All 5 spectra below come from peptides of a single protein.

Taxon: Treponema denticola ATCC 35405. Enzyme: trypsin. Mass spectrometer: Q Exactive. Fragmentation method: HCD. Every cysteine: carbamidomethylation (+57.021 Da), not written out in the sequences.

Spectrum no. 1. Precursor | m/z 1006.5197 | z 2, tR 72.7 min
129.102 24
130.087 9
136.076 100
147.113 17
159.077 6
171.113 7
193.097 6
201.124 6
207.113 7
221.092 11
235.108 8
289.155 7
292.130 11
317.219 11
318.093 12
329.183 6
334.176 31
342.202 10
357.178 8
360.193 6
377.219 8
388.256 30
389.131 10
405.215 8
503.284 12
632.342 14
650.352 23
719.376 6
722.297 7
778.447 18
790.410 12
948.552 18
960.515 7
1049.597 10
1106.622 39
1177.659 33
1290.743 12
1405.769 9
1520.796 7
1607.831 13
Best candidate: LGYASDDLAGTGLKFDAGLK (0.99)
Fragment ions:
| m/z | ion |
|---|---|
| 129.102 | y1-H2O |
| 130.087 | y1-NH3 |
| 136.076 | immonium Y |
| 147.113 | y1 |
| 159.077 | internal AS |
| 171.113 | b2 |
| 193.097 | internal GY-CO |
| 207.113 | internal YA-CO |
| 221.092 | internal GY |
| 235.108 | internal YA |
| 292.130 | internal GYA |
| 317.219 | y3 |
| 318.093 | internal SDD |
| 329.183 | internal GTGL |
| 334.176 | b3 |
| 357.178 | internal DLAG |
| 377.219 | a4 |
| 388.256 | y4 |
| 389.131 | internal ASDD |
| 405.215 | b4 |
| 503.284 | y5 |
| 632.342 | y6-H2O |
| 650.352 | y6 |
| 722.297 | b7 |
| 778.447 | y7 |
| 948.552 | y9 |
| 1049.597 | y10 |
| 1106.622 | y11 |
| 1177.659 | y12 |
| 1290.743 | y13 |
| 1405.769 | y14 |
| 1520.796 | y15 |
| 1607.831 | y16 |

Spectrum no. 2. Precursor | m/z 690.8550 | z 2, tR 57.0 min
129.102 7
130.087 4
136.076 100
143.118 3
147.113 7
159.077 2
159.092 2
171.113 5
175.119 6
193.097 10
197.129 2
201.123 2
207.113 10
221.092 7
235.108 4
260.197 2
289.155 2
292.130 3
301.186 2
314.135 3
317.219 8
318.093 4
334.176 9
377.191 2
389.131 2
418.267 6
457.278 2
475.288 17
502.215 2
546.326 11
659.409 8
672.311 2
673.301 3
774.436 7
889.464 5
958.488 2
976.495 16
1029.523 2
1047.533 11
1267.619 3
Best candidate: LGYASDDLAGTGLK (0.99)
Fragment ions:
| m/z | ion |
|---|---|
| 129.102 | y1-H2O |
| 130.087 | y1-NH3 |
| 136.076 | immonium Y |
| 143.118 | a2 |
| 147.113 | y1 |
| 159.077 | internal AS |
| 171.113 | b2 |
| 193.097 | internal GY-CO |
| 207.113 | internal YA-CO |
| 221.092 | internal GY |
| 235.108 | internal YA |
| 260.197 | y2 |
| 292.130 | internal GYA |
| 317.219 | y3 |
| 318.093 | internal SDD |
| 334.176 | b3 |
| 389.131 | internal ASDD |
| 418.267 | y4 |
| 457.278 | y5-H2O |
| 475.288 | y5 |
| 546.326 | y6 |
| 659.409 | y7 |
| 774.436 | y8 |
| 889.464 | y9 |
| 958.488 | y10-H2O |
| 976.495 | y10 |
| 1029.523 | y11-H2O |
| 1047.533 | y11 |
| 1267.619 | y13 |

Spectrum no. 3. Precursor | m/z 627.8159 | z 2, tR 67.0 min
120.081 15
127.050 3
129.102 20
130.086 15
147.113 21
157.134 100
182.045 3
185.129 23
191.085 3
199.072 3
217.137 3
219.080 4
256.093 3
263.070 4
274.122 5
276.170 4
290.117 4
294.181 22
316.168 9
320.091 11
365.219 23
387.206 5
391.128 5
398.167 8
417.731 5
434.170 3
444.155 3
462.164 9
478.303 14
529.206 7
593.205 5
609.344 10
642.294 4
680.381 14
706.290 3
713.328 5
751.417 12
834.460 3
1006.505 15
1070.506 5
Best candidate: AIGDM[+15.9949]AAMIAFK (0.99)
Fragment ions:
| m/z | ion |
|---|---|
| 120.081 | immonium F |
| 129.102 | y1-H2O |
| 130.086 | y1-NH3 |
| 147.113 | y1 |
| 157.134 | a2 |
| 185.129 | b2 |
| 191.085 | internal M[+15.9949]A-CO |
| 219.080 | internal M[+15.9949]A |
| 263.070 | internal DM[+15.9949] |
| 274.122 | internal AAM |
| 276.170 | y2-H2O |
| 290.117 | internal M[+15.9949]AA |
| 294.181 | y2 |
| 316.168 | internal AMI |
| 320.091 | internal GDM[+15.9949] |
| 365.219 | y3 |
| 387.206 | internal AAMI |
| 391.128 | internal GDM[+15.9949]A |
| 478.303 | y4 |
| 609.344 | y5 |
| 680.381 | y6 |
| 713.328 | b8-CH4SO |
| 751.417 | y7 |
| 834.460 | y8-CH4SO |
| 1006.505 | y10-CH4SO |
| 1070.506 | y10 |

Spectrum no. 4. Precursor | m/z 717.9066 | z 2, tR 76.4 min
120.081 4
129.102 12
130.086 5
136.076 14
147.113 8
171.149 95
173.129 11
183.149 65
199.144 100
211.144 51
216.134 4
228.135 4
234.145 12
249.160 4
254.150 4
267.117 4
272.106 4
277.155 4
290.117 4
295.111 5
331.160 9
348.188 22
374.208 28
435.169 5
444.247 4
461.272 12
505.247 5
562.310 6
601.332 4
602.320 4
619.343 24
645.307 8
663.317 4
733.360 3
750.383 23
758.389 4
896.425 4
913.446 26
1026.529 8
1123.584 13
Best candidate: VVIPLYMGTLNSK (0.99)
Fragment ions:
| m/z | ion |
|---|---|
| 129.102 | y1-H2O |
| 130.086 | y1-NH3 |
| 136.076 | immonium Y |
| 147.113 | y1 |
| 171.149 | a2 |
| 183.149 | internal IP-CO |
| 199.144 | b2 |
| 211.144 | internal IP |
| 216.134 | y2-H2O |
| 228.135 | internal LN |
| 234.145 | y2 |
| 249.160 | internal LY-CO |
| 267.117 | internal YM-CO |
| 272.106 | internal MGT-H2O |
| 277.155 | internal LY |
| 290.117 | internal MGT |
| 295.111 | internal YM |
| 331.160 | y3-NH3 |
| 348.188 | y3 |
| 374.208 | internal PLY |
| 444.247 | y4-NH3 |
| 461.272 | y4 |
| 505.247 | internal PLYM |
| 601.332 | y6-H2O |
| 602.320 | y6-NH3 |
| 619.343 | y6 |
| 663.317 | internal PLYMGT |
| 733.360 | y7-NH3 |
| 750.383 | y7 |
| 896.425 | y8-NH3 |
| 913.446 | y8 |
| 1026.529 | y9 |
| 1123.584 | y10 |

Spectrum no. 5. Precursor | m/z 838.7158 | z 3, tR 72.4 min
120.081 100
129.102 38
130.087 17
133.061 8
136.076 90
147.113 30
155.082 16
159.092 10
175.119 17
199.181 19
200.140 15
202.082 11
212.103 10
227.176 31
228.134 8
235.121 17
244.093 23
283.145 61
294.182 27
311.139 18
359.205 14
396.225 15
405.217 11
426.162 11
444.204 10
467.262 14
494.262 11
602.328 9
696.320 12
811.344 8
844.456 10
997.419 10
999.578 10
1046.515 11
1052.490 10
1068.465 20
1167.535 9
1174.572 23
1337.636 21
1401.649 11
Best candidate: FYDQLSNSASPHVAWDSDAEFK (0.99)
Fragment ions:
| m/z | ion |
|---|---|
| 120.081 | immonium F |
| 129.102 | y1-H2O |
| 130.087 | y1-NH3 |
| 136.076 | immonium Y |
| 147.113 | y1 |
| 159.092 | immonium W |
| 202.082 | internal SN |
| 235.121 | internal PH |
| 244.093 | internal DQ |
| 283.145 | a2 |
| 294.182 | y2 |
| 311.139 | b2 |
| 405.217 | y3-H2O |
| 426.162 | b3 |
| 494.262 | y4 |
| 696.320 | y6 |
| 811.344 | y7 |
| 997.419 | y8 |
| 1068.465 | y9 |
| 1167.535 | y10 |
| 1401.649 | y12 |

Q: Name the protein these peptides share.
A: Major outer sheath protein (TDE_0405, F7IWF6).

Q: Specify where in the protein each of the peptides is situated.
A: VVIPLYMGTLNSK (58-70), FYDQLSNSASPHVAWDSDAEFK (89-110), LGYASDDLAGTGLK (171-184), LGYASDDLAGTGLKFDAGLK (171-190), AIGDMAAMIAFK (393-404).

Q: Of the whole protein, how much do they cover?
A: The peptides cover 67 of the 543 residues, i.e. 12%.